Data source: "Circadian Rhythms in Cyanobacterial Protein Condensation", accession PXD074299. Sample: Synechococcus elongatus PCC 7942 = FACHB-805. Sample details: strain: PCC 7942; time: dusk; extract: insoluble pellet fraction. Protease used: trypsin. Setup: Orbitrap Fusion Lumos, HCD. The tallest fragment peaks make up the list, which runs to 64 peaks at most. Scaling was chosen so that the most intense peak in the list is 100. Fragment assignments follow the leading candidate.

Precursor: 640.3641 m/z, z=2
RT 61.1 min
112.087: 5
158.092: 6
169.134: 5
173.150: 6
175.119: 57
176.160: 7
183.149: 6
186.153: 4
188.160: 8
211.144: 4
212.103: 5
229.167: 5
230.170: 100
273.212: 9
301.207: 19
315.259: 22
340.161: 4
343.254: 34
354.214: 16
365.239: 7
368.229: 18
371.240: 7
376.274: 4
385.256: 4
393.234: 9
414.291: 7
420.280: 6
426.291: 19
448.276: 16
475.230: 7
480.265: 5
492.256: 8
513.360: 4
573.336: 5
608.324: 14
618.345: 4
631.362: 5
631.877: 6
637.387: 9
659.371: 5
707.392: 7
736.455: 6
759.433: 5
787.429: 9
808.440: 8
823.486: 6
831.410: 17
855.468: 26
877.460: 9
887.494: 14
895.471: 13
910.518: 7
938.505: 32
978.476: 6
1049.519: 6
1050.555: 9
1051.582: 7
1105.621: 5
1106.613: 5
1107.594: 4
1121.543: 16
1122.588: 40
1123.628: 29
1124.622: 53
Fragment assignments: R-NH3 immonium 112.087, y1-NH3 158.092, y1 175.119, whole tag 230.170, a1 365.239, y3-NH3 368.229, y3 385.256, b1 393.234, b2 480.265, y5 573.336, b3 608.324, precursor-H2O²⁺ 631.362, b4 707.392, b5 808.440, b6-H2O 877.460, y8 887.494, b6 895.471
Leading candidate: [TMT6plex]-YSQVTSPIR
P(correct): 99%
Modified residues: a TMT 6/10/11-plex tag on the N-terminus
Formula: C54[13C]4H95N14[15N]O17
Share of listed intensity explained: 34%
Backbone bonds with an ion: 7 of 8
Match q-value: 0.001
Taxon: Synechococcus elongatus